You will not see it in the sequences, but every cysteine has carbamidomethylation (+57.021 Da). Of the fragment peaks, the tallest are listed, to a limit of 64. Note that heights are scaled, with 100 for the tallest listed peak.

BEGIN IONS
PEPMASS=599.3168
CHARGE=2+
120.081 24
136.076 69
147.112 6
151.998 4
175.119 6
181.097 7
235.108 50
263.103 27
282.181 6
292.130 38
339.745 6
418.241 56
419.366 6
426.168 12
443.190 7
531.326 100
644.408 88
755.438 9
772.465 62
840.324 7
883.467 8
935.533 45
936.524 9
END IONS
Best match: DFYQILGVSR
Confidence: very high
PTMs: none
Error: +0.1 ppm
Share of listed intensity explained: 90%
Bonds covered: 6 of 9
Observed mass: 1196.619 Da
Order taken from the database: D1-F2, G7-S9
Labelled peaks:
m/z 531.326: y5
m/z 644.408: y6
m/z 136.076: imm Y
m/z 772.465: y7
m/z 418.241: y4
m/z 235.108: a2
m/z 935.533: y8
m/z 292.130: internal YQ
m/z 263.103: b2
m/z 120.081: imm F
m/z 426.168: b3
m/z 755.438: y7-NH3
m/z 175.119: y1

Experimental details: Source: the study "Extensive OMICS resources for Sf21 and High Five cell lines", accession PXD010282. Species listed for the study: Spodoptera frugiperda and Trichoplusia ni. Recorded for this sample: strain: High Five; material: cells; extract: tryptic peptides, high pH reversed-phase prefractionated; method: MaxQuant Andromeda peak list, HCD FTMS. Protease: trypsin. Charge deconvolution was applied to those fragments whose charge was readable.